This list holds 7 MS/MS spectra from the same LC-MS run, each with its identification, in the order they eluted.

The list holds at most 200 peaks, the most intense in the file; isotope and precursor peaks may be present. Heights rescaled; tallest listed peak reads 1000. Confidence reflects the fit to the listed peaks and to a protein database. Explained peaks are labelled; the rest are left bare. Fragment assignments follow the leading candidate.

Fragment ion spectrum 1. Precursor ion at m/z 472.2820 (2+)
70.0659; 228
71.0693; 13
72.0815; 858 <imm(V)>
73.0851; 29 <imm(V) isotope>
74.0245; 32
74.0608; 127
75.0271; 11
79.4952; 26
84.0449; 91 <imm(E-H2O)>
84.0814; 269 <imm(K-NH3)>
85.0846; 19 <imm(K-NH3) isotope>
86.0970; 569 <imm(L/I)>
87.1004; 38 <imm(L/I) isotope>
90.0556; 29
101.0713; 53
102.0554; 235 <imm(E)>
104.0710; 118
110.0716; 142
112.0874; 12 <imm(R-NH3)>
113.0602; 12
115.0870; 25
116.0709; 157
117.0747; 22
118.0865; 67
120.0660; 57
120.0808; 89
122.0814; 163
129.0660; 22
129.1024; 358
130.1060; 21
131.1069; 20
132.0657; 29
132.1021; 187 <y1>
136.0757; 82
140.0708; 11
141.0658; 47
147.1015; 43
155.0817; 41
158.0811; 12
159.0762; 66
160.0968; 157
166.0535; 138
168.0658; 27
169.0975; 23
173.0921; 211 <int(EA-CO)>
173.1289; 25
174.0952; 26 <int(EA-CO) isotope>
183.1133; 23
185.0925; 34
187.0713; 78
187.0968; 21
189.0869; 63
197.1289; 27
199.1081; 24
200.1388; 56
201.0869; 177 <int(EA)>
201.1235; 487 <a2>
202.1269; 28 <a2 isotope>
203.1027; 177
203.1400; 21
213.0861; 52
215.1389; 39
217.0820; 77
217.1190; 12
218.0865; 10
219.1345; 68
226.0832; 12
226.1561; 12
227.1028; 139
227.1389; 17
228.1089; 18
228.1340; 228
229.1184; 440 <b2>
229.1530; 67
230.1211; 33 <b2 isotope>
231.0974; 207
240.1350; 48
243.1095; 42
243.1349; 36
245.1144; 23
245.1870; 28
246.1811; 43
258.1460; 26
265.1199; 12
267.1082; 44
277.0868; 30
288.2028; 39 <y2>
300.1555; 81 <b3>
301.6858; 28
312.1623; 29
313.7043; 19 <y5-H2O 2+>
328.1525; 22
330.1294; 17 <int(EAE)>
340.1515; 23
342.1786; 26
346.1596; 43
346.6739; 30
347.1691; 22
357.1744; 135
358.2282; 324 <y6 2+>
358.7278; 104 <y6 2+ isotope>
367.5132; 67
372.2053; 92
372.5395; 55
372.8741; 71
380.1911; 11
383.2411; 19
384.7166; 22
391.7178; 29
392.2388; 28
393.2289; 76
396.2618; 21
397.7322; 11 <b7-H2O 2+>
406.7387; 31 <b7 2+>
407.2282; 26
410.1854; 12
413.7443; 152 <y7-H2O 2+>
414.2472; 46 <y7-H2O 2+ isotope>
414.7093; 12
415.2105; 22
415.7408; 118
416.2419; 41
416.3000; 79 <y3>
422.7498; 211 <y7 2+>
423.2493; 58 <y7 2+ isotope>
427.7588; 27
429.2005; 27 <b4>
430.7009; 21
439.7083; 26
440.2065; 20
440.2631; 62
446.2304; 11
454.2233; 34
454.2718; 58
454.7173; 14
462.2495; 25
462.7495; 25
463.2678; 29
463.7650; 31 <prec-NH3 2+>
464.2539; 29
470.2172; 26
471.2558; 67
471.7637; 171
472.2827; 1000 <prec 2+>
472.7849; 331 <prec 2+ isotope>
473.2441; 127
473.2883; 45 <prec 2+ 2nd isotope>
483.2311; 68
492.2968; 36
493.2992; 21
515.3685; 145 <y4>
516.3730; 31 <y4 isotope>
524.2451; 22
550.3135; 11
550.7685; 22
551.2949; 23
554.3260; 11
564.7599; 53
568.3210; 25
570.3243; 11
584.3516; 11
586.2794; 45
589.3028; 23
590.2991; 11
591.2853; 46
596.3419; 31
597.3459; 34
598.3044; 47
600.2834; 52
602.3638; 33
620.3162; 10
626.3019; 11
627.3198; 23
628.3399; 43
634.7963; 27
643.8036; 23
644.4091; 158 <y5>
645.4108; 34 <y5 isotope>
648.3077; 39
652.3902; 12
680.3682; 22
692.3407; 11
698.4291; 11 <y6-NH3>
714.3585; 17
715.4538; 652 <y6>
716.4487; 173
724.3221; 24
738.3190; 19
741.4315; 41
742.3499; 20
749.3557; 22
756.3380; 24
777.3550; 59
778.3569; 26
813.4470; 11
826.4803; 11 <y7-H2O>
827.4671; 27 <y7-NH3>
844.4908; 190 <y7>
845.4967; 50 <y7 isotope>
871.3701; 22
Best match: VEAEVKRL
Reliability: high
Alternative assignments: none

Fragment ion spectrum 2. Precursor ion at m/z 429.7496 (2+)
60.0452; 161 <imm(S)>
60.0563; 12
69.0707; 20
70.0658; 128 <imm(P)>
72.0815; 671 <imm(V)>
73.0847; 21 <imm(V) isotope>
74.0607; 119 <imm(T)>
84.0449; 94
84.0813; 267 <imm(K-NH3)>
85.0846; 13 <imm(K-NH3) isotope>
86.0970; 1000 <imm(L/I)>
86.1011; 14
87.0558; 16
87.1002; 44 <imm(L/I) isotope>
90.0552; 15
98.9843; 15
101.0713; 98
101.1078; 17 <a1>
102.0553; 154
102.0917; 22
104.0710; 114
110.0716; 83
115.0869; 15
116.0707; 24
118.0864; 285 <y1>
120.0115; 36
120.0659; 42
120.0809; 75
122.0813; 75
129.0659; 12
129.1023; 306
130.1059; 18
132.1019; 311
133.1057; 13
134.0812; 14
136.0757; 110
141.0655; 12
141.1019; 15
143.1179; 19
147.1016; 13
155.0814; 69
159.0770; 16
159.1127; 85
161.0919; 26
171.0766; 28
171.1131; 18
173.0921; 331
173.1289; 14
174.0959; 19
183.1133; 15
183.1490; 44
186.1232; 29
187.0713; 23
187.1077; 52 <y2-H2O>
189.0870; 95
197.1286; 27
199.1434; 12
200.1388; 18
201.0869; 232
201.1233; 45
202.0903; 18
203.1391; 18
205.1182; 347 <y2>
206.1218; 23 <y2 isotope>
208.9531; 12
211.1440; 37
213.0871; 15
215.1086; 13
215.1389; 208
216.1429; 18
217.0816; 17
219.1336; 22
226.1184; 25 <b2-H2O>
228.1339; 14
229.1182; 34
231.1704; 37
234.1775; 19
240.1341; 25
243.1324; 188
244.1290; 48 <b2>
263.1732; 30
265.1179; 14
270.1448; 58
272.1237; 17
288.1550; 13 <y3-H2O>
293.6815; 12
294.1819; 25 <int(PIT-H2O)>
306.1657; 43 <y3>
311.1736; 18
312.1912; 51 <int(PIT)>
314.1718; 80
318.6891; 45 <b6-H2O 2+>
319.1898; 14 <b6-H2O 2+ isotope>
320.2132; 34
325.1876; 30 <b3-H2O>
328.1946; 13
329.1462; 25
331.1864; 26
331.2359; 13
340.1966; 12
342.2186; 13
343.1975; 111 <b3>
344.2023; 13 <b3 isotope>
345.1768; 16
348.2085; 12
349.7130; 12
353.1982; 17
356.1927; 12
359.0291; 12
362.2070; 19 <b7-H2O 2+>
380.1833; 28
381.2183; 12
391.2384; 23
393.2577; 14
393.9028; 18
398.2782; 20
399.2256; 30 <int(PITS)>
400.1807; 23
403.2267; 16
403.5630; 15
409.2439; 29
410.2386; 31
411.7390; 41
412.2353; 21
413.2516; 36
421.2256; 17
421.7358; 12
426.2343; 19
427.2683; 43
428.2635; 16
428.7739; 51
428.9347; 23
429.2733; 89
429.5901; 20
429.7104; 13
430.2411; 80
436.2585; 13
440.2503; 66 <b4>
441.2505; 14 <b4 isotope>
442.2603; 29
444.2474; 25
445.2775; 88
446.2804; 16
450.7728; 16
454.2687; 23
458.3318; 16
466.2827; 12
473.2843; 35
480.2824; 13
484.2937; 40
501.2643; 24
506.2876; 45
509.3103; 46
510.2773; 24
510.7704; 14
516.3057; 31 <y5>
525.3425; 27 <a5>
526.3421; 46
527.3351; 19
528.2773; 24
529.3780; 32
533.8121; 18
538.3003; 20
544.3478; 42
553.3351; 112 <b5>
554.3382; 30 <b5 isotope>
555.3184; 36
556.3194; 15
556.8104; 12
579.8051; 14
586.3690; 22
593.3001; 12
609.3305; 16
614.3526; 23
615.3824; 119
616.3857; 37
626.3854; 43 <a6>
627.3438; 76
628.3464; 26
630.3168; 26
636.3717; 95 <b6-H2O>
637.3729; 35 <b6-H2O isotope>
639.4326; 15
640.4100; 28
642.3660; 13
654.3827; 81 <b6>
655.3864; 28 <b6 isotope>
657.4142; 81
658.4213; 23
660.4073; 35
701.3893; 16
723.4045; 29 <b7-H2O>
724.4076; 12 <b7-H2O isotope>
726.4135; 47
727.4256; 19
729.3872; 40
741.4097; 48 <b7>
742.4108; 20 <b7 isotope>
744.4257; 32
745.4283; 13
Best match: KDVPITSV
Reliability: high
Alternative assignments: none
Probably co-isolated: AEQAKVVL, charge 2, m/z 429.26; its peaks: 132.1019 -> y1, 201.0869 -> b2, 231.1704 -> y2, 329.1462 -> b3, 400.1807 -> b4, 458.3318 -> y4, 528.2773 -> b5, 627.3438 -> b6, 726.4135 -> b7

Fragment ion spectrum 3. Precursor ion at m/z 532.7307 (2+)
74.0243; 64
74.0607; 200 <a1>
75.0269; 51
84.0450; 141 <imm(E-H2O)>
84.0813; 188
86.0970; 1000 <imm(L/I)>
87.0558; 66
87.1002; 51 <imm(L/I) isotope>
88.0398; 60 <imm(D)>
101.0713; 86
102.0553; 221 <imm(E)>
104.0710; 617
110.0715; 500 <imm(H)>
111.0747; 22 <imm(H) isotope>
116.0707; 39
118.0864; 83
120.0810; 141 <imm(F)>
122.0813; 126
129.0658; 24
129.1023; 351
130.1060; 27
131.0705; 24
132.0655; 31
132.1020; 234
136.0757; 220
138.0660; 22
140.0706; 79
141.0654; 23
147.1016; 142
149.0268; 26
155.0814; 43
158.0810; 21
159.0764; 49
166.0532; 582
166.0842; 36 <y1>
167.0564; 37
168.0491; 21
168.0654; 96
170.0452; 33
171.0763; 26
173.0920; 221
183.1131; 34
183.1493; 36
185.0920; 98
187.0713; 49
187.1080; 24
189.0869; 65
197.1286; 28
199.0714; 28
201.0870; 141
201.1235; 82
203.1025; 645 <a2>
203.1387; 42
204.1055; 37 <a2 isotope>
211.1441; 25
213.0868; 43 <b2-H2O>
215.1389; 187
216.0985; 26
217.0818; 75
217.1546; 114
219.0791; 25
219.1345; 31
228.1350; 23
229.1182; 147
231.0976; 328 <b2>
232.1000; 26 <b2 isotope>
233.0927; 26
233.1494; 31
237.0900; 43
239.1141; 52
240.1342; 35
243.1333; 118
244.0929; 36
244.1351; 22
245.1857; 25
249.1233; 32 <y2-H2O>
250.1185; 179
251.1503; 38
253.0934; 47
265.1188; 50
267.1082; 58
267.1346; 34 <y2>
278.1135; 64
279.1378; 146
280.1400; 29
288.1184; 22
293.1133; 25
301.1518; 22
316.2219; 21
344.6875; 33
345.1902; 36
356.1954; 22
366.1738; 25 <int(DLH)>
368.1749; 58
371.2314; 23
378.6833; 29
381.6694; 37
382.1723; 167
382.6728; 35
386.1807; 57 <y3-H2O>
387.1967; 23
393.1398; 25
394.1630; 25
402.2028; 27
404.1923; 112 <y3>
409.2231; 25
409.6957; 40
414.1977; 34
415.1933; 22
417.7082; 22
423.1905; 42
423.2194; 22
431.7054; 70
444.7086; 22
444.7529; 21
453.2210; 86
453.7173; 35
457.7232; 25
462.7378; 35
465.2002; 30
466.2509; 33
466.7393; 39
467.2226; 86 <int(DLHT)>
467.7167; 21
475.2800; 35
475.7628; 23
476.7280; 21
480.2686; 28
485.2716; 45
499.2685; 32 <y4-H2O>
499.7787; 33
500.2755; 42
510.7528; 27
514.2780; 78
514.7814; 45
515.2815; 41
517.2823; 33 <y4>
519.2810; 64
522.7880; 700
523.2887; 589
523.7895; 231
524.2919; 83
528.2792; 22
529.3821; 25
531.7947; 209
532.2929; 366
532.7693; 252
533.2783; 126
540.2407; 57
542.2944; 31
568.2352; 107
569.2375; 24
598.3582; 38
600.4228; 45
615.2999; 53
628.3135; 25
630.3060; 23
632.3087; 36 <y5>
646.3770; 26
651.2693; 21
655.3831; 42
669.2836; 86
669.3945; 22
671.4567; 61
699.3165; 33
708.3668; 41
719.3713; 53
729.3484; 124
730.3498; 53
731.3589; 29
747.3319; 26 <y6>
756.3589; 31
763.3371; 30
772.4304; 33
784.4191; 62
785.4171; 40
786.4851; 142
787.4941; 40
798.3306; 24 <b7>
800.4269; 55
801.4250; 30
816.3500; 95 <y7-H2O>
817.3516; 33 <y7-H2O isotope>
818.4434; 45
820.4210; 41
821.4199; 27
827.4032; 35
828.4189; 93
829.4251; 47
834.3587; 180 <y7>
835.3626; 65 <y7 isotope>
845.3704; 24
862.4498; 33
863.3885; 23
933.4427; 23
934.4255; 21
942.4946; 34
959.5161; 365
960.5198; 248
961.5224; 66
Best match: TESDDLHTF
Reliability: high
Alternative assignments: none
Probably co-isolated: LEKNIADLM[Oxidation], charge 2, m/z 531.78; its peaks: 166.0532 -> y1, 243.1333 -> b2, 279.1378 -> y2, 371.2314 -> b3, 394.1630 -> y3, 465.2002 -> y4, 485.2716 -> b4, 598.3582 -> b5, 669.3945 -> b6, 784.4191 -> b7, 820.4210 -> y7

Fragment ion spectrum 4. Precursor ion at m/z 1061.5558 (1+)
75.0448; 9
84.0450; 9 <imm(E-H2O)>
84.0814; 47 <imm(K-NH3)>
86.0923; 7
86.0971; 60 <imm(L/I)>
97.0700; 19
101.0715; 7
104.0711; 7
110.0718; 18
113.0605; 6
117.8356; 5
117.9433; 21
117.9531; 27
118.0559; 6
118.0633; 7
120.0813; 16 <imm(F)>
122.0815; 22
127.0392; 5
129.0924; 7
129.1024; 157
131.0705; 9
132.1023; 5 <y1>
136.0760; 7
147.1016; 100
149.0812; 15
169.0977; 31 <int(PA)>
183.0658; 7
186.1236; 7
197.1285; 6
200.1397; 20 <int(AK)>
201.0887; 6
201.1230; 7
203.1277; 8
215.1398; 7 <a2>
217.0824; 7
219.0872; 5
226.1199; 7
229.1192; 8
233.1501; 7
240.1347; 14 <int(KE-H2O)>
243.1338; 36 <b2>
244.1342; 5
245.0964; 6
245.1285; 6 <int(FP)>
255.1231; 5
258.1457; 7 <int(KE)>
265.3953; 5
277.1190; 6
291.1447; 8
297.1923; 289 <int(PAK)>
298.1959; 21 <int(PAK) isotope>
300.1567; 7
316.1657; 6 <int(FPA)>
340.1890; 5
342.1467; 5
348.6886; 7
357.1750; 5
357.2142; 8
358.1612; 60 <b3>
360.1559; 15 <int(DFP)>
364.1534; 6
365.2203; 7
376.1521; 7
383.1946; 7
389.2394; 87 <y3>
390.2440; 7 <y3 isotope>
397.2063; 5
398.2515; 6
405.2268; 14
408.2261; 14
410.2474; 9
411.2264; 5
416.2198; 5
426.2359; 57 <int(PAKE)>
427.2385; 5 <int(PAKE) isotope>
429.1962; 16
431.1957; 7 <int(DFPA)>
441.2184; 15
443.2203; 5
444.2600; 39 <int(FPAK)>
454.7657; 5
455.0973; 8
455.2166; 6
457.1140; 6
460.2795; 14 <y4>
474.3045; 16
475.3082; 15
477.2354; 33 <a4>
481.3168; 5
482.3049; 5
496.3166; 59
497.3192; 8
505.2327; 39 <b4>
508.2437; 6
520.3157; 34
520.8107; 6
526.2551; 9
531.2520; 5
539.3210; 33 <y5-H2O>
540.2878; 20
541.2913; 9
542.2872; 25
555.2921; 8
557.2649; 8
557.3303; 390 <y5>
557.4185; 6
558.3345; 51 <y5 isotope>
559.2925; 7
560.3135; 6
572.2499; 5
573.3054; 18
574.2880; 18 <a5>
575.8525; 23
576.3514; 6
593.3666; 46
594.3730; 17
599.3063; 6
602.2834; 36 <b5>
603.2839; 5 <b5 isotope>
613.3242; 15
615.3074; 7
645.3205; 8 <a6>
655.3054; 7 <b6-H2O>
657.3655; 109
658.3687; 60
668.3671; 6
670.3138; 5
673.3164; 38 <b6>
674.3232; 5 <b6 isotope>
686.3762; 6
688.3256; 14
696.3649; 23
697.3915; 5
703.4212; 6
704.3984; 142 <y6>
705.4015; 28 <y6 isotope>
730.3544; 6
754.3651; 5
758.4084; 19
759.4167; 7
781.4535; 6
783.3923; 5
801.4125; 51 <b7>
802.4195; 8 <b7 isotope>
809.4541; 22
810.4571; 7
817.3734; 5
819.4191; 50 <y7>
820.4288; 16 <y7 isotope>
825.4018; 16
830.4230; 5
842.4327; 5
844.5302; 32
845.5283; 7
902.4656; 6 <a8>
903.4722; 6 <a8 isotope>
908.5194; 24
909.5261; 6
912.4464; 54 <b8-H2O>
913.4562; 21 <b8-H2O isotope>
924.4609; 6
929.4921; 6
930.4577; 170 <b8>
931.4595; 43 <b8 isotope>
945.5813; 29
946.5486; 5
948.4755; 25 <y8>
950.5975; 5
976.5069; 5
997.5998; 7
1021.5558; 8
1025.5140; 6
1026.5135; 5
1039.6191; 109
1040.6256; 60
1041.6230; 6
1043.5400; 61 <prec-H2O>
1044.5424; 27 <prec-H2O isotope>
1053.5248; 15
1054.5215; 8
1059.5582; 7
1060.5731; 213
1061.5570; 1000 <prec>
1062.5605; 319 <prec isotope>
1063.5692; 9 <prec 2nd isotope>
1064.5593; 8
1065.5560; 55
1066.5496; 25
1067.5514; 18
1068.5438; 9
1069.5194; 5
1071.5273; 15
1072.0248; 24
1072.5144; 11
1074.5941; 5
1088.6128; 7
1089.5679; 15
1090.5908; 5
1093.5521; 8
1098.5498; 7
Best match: IEDFPAKEL
Reliability: high
Alternative assignments: none

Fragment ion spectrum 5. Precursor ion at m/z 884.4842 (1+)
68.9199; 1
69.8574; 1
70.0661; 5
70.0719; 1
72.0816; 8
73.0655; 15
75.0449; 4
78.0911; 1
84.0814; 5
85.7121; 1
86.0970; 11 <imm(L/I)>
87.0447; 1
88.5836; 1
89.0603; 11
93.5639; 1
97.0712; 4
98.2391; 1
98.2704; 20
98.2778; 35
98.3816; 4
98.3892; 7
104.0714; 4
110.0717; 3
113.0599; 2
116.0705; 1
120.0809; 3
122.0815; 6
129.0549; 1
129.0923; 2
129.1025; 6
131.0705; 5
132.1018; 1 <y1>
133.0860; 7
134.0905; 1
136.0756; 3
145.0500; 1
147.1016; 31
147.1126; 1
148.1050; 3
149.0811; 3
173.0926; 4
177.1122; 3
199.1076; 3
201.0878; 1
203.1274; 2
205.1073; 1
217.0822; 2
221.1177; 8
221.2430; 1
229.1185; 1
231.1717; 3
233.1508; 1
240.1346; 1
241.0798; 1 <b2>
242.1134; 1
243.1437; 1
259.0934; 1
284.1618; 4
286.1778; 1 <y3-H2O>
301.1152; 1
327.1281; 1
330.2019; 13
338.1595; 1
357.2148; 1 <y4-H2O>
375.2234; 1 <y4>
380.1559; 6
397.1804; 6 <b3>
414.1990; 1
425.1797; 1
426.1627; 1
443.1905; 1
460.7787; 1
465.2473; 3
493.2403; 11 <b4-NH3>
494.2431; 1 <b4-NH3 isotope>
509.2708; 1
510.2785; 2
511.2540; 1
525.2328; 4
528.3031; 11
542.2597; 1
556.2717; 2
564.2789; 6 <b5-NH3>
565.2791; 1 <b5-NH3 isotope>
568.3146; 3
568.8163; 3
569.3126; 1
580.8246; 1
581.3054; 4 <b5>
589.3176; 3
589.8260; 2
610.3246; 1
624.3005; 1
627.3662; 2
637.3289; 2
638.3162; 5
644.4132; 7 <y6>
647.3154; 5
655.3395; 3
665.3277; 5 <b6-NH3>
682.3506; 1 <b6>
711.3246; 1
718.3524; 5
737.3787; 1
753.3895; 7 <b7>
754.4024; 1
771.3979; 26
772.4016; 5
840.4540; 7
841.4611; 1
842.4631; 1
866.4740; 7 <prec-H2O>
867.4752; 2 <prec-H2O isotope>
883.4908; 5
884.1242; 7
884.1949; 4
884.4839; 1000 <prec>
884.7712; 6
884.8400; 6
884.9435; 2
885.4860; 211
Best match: [Gln->pyro-Glu]-QERLATAL
Reliability: high
Alternative assignments: none

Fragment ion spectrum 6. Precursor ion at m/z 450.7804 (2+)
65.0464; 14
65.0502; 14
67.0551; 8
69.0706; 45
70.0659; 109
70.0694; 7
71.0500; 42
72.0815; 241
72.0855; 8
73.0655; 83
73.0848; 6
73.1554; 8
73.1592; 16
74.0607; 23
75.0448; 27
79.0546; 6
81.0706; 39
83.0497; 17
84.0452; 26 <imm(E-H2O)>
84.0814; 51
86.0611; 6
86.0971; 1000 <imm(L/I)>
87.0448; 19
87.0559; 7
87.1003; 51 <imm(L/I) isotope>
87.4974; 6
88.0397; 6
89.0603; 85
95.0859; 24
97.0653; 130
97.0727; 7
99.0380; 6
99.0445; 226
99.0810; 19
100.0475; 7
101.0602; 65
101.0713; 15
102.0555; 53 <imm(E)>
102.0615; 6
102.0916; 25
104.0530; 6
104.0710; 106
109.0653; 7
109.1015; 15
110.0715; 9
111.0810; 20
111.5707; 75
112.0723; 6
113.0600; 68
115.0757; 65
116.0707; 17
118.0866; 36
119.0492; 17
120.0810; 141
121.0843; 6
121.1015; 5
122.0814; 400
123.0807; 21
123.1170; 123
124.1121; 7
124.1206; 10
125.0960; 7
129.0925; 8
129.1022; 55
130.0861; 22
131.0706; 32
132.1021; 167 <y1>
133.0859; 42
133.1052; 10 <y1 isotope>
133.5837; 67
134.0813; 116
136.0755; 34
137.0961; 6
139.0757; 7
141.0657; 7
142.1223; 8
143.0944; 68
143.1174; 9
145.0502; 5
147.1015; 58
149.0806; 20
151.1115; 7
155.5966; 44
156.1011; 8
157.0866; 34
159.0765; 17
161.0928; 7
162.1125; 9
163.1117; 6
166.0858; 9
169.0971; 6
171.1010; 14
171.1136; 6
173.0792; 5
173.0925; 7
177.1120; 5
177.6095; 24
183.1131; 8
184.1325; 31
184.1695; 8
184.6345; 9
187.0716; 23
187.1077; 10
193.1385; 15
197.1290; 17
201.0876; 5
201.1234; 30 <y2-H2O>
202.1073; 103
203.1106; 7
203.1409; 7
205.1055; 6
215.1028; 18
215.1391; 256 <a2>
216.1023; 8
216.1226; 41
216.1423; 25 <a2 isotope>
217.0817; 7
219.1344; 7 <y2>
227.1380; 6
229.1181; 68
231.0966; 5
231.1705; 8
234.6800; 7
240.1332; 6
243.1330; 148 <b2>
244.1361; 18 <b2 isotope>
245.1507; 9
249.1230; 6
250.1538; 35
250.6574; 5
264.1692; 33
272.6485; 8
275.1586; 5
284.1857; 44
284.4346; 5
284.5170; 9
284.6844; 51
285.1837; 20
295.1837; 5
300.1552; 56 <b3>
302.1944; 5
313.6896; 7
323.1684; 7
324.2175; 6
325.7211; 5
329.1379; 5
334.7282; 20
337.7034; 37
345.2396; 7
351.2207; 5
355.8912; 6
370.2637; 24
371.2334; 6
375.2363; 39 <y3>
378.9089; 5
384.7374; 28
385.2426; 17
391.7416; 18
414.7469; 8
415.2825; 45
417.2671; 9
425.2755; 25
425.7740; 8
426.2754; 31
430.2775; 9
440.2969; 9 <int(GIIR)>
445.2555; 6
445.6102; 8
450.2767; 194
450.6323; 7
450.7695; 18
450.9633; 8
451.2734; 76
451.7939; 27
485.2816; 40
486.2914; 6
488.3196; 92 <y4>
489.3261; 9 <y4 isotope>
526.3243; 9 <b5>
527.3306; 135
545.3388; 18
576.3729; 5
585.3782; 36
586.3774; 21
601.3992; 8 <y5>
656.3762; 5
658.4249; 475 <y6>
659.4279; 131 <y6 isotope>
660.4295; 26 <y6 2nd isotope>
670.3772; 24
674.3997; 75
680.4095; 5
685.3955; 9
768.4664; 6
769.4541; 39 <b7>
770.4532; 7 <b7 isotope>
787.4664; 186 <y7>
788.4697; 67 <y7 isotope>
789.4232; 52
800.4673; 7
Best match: IEGIIRSL
Reliability: fairly high
Alternative assignments: LEGIITRV (very low)
More than one peptide fits the precursor and some of the fragments.

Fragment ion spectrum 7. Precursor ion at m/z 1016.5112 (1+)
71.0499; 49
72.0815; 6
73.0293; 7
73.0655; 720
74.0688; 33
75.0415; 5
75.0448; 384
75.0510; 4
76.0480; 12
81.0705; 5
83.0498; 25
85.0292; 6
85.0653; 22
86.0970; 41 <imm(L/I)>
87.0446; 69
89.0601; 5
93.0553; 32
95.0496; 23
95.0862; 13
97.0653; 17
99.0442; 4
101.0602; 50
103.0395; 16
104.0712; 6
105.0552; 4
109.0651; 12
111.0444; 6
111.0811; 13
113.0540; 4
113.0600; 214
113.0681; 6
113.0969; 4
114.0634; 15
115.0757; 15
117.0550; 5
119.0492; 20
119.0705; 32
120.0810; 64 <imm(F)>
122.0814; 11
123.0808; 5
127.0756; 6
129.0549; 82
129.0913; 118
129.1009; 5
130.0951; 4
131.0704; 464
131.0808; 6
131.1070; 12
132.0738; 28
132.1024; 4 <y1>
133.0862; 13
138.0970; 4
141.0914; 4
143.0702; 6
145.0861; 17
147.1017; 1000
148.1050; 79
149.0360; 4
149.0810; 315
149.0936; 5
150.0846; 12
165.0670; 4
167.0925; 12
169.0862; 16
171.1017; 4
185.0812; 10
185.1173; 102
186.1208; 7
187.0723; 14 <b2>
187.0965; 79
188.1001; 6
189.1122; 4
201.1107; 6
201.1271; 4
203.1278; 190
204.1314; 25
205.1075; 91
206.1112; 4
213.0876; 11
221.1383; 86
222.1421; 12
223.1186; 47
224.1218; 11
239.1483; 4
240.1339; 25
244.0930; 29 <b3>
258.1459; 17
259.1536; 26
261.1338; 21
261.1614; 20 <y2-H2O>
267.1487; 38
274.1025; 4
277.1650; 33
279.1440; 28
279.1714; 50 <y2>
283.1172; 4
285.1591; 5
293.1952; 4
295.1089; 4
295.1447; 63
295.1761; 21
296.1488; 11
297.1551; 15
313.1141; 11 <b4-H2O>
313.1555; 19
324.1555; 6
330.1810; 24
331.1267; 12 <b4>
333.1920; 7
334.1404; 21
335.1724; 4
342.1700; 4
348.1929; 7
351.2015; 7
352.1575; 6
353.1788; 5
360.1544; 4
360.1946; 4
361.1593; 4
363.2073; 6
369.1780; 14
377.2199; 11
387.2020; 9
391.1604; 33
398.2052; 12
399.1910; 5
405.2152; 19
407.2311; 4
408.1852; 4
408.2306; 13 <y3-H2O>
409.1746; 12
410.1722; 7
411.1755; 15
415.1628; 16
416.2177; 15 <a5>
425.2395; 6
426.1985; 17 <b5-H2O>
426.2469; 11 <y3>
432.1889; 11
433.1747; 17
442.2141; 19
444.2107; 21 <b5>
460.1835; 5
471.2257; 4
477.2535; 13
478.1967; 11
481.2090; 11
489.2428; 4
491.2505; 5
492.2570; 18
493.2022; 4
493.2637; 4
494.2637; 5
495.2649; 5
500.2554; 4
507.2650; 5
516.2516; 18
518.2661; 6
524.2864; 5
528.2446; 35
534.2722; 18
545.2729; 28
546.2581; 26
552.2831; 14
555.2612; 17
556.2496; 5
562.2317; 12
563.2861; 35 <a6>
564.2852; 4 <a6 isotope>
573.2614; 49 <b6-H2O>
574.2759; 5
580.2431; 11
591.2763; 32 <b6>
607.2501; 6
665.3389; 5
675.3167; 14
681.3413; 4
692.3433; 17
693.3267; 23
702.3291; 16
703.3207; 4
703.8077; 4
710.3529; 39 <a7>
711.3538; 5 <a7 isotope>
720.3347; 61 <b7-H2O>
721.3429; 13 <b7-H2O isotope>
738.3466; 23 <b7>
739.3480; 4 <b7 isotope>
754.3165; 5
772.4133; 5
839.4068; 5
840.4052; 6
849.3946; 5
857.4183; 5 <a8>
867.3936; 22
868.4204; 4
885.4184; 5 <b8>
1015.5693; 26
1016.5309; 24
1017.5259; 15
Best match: GEGSLFFFL
Reliability: fairly high
Alternative assignments: none

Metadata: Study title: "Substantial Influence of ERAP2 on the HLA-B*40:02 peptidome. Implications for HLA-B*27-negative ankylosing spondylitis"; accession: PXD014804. Species sampled: Homo sapiens. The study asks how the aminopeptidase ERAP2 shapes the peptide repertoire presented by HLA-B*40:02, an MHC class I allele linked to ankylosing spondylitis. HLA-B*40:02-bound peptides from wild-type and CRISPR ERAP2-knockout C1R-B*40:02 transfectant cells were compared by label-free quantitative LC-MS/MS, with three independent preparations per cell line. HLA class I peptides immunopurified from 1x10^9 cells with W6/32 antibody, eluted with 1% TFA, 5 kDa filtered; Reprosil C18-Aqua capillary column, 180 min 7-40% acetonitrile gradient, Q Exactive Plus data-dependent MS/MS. The sample: strain: HMy2.C1R transfected with HLA-B*40:02; material: B lymphoblastoid cells; extract: HLA class I-bound peptides (W6/32 immunoaffinity, acid elution). Measurement was carried out with no protease digestion. Fragmentation was done with HCD.